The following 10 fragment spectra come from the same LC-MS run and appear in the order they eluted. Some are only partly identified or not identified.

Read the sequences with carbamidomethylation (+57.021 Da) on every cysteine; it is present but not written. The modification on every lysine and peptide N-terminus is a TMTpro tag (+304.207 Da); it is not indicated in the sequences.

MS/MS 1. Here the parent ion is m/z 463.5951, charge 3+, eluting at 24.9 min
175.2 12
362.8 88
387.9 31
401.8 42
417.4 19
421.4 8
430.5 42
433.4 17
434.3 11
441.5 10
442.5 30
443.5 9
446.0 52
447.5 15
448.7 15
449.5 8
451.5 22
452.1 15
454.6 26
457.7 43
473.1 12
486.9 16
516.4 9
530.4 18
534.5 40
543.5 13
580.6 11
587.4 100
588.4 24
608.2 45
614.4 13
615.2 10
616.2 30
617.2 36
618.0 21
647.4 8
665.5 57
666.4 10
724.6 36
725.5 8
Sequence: QTMHGILER
Match probability: 0.99
Competing matches: nothing close
Fragment matches:
175.2 12 y1+
362.8 88 y6++
387.9 31 none
401.8 42 b4++
417.4 19 y3+
421.4 8 b5-H2O++
430.5 42 b5++
433.4 17 b1+
434.3 11 none
441.5 10 none
442.5 30 none
443.5 9 none
446.0 52 none
447.5 15 none
448.7 15 none
449.5 8 none
451.5 22 none
452.1 15 none
454.6 26 none
457.7 43 prec-H2O+++
473.1 12 none
486.9 16 b6++
516.4 9 b2-H2O+
530.4 18 y4+
534.5 40 b2+
543.5 13 b7++
580.6 11 none
587.4 100 y5+
588.4 24 y5+ M+1
608.2 45 b8++
614.4 13 none
615.2 10 none
616.2 30 none
617.2 36 none
618.0 21 none
647.4 8 b3-H2O+
665.5 57 b3+
666.4 10 b3+ M+1
724.6 36 y6+
725.5 8 y6+ M+1

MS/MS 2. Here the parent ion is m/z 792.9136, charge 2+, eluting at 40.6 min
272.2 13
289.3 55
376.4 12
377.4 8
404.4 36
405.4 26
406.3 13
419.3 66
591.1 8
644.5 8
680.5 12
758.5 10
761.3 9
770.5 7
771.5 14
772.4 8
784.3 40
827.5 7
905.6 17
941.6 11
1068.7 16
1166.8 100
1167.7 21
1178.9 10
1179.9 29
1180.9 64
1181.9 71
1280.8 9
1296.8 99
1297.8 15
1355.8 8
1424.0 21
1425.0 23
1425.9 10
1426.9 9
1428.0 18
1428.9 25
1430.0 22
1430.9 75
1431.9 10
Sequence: NPQNFYLDNR
Match probability: 0.99
Competing matches: nothing close
Fragment matches:
272.2 13 y2-NH3+
289.3 55 y2+
376.4 12 none
377.4 8 none
404.4 36 y3+
405.4 26 none
406.3 13 none
419.3 66 b1+
591.1 8 none
644.5 8 b3+
680.5 12 y5+
758.5 10 b4+
761.3 9 none
770.5 7 none
771.5 14 none
772.4 8 none
784.3 40 prec-H2O++
827.5 7 y6+
905.6 17 b5+
941.6 11 y7+
1068.7 16 b6+
1166.8 100 y9+
1167.7 21 y9+ M+1
1178.9 10 none
1179.9 29 none
1180.9 64 none
1181.9 71 b7+
1280.8 9 none
1296.8 99 b8+
1297.8 15 b8+ M+1
1355.8 8 none
1424.0 21 none
1425.0 23 none
1425.9 10 none
1426.9 9 none
1428.0 18 none
1428.9 25 none
1430.0 22 none
1430.9 75 none
1431.9 10 none

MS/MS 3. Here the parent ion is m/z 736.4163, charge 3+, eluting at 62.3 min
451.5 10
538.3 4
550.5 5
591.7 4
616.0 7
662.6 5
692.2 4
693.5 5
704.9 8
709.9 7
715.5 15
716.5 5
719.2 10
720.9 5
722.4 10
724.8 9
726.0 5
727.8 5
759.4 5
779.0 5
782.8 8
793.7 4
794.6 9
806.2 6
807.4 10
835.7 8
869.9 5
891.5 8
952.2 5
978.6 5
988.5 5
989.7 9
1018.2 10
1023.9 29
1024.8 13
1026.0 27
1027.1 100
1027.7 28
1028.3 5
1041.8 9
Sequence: WEVEEMKESK
Match probability: 0.90
Competing matches: nothing close
Fragment matches:
451.5 10 y1+
538.3 4 y2+
550.5 5 y4++
591.7 4 none
616.0 7 y5++
662.6 5 none
692.2 4 none
693.5 5 none
704.9 8 none
709.9 7 none
715.5 15 none
716.5 5 none
719.2 10 b3+
720.9 5 none
722.4 10 none
724.8 9 none
726.0 5 none
727.8 5 none
759.4 5 none
779.0 5 none
782.8 8 none
793.7 4 none
794.6 9 y8++
806.2 6 none
807.4 10 none
835.7 8 b8++
869.9 5 none
891.5 8 none
952.2 5 none
978.6 5 none
988.5 5 none
989.7 9 none
1018.2 10 none
1023.9 29 none
1024.8 13 none
1026.0 27 none
1027.1 100 none
1027.7 28 none
1028.3 5 none
1041.8 9 none

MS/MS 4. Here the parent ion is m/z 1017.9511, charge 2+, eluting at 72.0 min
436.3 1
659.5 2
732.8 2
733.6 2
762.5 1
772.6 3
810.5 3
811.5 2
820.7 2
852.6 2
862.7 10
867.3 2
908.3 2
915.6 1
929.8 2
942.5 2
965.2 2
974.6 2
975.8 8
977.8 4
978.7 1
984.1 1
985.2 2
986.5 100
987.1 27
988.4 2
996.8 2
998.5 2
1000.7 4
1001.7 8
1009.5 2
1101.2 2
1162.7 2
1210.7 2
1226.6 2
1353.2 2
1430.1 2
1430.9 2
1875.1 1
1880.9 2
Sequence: MGGMEGPFGGGM(ox)ENMGR
Match probability: 0.45
Competing matches: MGGMEGPFGGGMENM(ox)GR, 0.20; MGGM(ox)EGPFGGGMENMGR, 0.15; M(ox)GGMEGPFGGGMENMGR, 0.05
The doubt is over which residue is modified.
Fragment matches for the first candidate: none made

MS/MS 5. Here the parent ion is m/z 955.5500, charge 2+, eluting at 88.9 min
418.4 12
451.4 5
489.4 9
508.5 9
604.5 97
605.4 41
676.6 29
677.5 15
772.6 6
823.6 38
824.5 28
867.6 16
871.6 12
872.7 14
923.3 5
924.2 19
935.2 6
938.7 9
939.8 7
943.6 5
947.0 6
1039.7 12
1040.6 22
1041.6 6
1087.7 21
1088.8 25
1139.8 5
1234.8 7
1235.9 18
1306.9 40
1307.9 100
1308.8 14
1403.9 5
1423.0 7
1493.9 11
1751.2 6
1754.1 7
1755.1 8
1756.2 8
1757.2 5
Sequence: LADPAVTDFPAGK
Match probability: 0.99
Competing matches: nothing close
Fragment matches:
418.4 12 b1+
451.4 5 y1+
489.4 9 b2+
508.5 9 y2+
604.5 97 b3+
605.4 41 b3+ M+1
676.6 29 y4+
677.5 15 y4+ M+1
772.6 6 b5+
823.6 38 y5+
824.5 28 none
867.6 16 none
871.6 12 b6+
872.7 14 none
923.3 5 none
924.2 19 none
935.2 6 none
938.7 9 y6+
939.8 7 none
943.6 5 none
947.0 6 none
1039.7 12 y7+
1040.6 22 none
1041.6 6 none
1087.7 21 b8+
1088.8 25 none
1139.8 5 none
1234.8 7 b9+
1235.9 18 none
1306.9 40 y10+
1307.9 100 none
1308.8 14 none
1403.9 5 y11-H2O+
1423.0 7 none
1493.9 11 none
1751.2 6 none
1754.1 7 none
1755.1 8 none
1756.2 8 none
1757.2 5 none

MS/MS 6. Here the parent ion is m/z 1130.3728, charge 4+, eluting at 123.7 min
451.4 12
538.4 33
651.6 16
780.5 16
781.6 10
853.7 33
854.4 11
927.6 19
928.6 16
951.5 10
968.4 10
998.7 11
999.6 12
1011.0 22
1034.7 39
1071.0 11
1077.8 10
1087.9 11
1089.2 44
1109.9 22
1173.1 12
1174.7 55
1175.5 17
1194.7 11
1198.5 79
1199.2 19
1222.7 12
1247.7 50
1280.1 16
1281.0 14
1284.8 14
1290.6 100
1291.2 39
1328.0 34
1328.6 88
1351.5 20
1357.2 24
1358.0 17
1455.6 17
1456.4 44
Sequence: YLAEVAAGDDKKGIVDQSQQAYQEAFEISK
Match probability: 0.99
Competing matches: nothing close
Fragment matches:
451.4 12 y1+
538.4 33 y2+
651.6 16 y3+
780.5 16 y4+
781.6 10 none
853.7 33 b16+++
854.4 11 none
927.6 19 y5+
928.6 16 none
951.5 10 b6+
968.4 10 none
998.7 11 y6+
999.6 12 none
1011.0 22 b20+++
1034.7 39 b21+++
1071.0 11 y20+++
1077.8 10 none
1087.9 11 b12++ or y16++
1089.2 44 none
1109.9 22 none
1173.1 12 y18++ or b14++
1174.7 55 b24+++
1175.5 17 none
1194.7 11 b9+
1198.5 79 none
1199.2 19 none
1222.7 12 none
1247.7 50 none
1280.1 16 b16++
1281.0 14 none
1284.8 14 none
1290.6 100 none
1291.2 39 none
1328.0 34 b28+++
1328.6 88 none
1351.5 20 none
1357.2 24 none
1358.0 17 none
1455.6 17 none
1456.4 44 none

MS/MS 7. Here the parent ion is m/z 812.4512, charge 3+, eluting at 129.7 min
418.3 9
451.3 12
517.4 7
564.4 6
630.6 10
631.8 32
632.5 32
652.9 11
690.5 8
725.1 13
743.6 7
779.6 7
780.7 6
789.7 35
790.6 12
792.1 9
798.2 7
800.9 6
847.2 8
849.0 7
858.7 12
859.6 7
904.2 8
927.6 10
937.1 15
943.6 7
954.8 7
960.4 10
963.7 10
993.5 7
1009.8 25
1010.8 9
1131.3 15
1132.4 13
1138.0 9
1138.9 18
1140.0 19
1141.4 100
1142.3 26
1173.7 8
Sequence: IVILDEADSMTSAAQAALRR
Match probability: 0.90
Competing matches: nothing close
Fragment matches:
418.3 9 b1+
451.3 12 none
517.4 7 b2+
564.4 6 none
630.6 10 b3+
631.8 32 y12++
632.5 32 none
652.9 11 none
690.5 8 none
725.1 13 y14++
743.6 7 b4+
779.6 7 none
780.7 6 none
789.7 35 y15++
790.6 12 none
792.1 9 none
798.2 7 none
800.9 6 none
847.2 8 y16++
849.0 7 none
858.7 12 b5+
859.6 7 b5+ M+1
904.2 8 none
927.6 10 none
937.1 15 none
943.6 7 y9+
954.8 7 none
960.4 10 y18++
963.7 10 none
993.5 7 none
1009.8 25 y19++
1010.8 9 none
1131.3 15 b19++
1132.4 13 none
1138.0 9 none
1138.9 18 none
1140.0 19 none
1141.4 100 none
1142.3 26 none
1173.7 8 b8+

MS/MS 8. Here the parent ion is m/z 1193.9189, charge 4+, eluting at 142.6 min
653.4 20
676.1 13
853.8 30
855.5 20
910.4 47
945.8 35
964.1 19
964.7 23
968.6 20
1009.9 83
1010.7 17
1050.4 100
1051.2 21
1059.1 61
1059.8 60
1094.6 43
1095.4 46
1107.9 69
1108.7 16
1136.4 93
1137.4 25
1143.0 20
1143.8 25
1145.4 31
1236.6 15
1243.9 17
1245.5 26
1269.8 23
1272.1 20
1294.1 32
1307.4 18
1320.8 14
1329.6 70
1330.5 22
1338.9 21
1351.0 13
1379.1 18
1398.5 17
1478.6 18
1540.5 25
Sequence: QSKPVTTPEEIAQVATISANGDKEIGNIISDAMK
Match probability: 0.90
Competing matches: nothing close
Fragment matches:
653.4 20 y3+
676.1 13 b7++
853.8 30 b10++
855.5 20 y5+
910.4 47 b11++
945.8 35 b12++
964.1 19 y12++
964.7 23 none
968.6 20 y6+
1009.9 83 b13++
1010.7 17 none
1050.4 100 none
1051.2 21 none
1059.1 61 b14++
1059.8 60 none
1094.6 43 b15++
1095.4 46 none
1107.9 69 none
1108.7 16 none
1136.4 93 none
1137.4 25 none
1143.0 20 none
1143.8 25 none
1145.4 31 b16++
1236.6 15 none
1243.9 17 none
1245.5 26 b18++
1269.8 23 none
1272.1 20 none
1294.1 32 none
1307.4 18 none
1320.8 14 none
1329.6 70 none
1330.5 22 none
1338.9 21 none
1351.0 13 b7+
1379.1 18 none
1398.5 17 none
1478.6 18 none
1540.5 25 none

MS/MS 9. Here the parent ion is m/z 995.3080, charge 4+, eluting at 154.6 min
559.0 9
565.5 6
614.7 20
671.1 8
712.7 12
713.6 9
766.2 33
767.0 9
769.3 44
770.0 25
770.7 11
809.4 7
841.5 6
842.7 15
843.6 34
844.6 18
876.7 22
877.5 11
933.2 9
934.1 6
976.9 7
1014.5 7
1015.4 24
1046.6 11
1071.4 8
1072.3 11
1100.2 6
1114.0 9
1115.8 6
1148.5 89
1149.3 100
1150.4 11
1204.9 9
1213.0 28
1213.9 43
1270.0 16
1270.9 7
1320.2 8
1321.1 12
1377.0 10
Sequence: SLPLQPGMVITIEPGIYIPEDDKDAPEK
Match probability: 0.90
Competing matches: nothing close
Fragment matches:
559.0 9 none
565.5 6 none
614.7 20 none
671.1 8 b10++
712.7 12 none
713.6 9 none
766.2 33 y15+++
767.0 9 none
769.3 44 none
770.0 25 none
770.7 11 none
809.4 7 none
841.5 6 none
842.7 15 b13++
843.6 34 b5+
844.6 18 b5+ M+1
876.7 22 y10++
877.5 11 none
933.2 9 y11++
934.1 6 none
976.9 7 none
1014.5 7 y12++
1015.4 24 none
1046.6 11 none
1071.4 8 y13++
1072.3 11 none
1100.2 6 none
1114.0 9 b18++
1115.8 6 none
1148.5 89 y15++
1149.3 100 none
1150.4 11 none
1204.9 9 none
1213.0 28 y16++
1213.9 43 none
1270.0 16 none
1270.9 7 none
1320.2 8 y18++
1321.1 12 none
1377.0 10 none

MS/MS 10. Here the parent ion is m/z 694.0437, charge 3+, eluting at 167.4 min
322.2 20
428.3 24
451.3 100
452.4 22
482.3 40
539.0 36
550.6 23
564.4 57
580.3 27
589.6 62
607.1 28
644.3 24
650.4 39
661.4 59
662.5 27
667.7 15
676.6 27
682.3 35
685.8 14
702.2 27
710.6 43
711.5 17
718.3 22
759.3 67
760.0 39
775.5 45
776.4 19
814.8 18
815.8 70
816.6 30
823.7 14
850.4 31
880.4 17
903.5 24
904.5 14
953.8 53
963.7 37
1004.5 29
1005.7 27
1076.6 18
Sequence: MDLADLLTQNPELFR
Match probability: 0.99
Competing matches: nothing close
Fragment matches:
322.2 20 y2+
428.3 24 none
451.3 100 none
452.4 22 none
482.3 40 none
539.0 36 b7++
550.6 23 y9-H2O++
564.4 57 y4+
580.3 27 none
589.6 62 b8++
607.1 28 none
644.3 24 y5-NH3+ or b9-H2O++
650.4 39 none
661.4 59 y5+
662.5 27 y5+ M+1
667.7 15 none
676.6 27 none
682.3 35 none
685.8 14 none
702.2 27 none
710.6 43 b10++
711.5 17 none
718.3 22 none
759.3 67 b11++
760.0 39 none
775.5 45 y6+
776.4 19 y6+ M+1
814.8 18 none
815.8 70 none
816.6 30 none
823.7 14 b12++
850.4 31 b5+
880.4 17 b13++
903.5 24 y7+
904.5 14 y7+ M+1
953.8 53 b14++
963.7 37 none
1004.5 29 y8+
1005.7 27 none
1076.6 18 b7+

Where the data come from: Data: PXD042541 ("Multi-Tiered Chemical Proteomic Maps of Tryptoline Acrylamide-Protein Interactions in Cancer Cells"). Sample origin: Homo sapiens. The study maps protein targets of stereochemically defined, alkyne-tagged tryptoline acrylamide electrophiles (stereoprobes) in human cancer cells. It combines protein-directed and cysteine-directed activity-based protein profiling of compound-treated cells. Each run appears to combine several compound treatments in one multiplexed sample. Cleaved with trypsin. MS/MS fragmentation: CID. Low-resolution MS/MS; allow 0.5 m/z on fragment masses.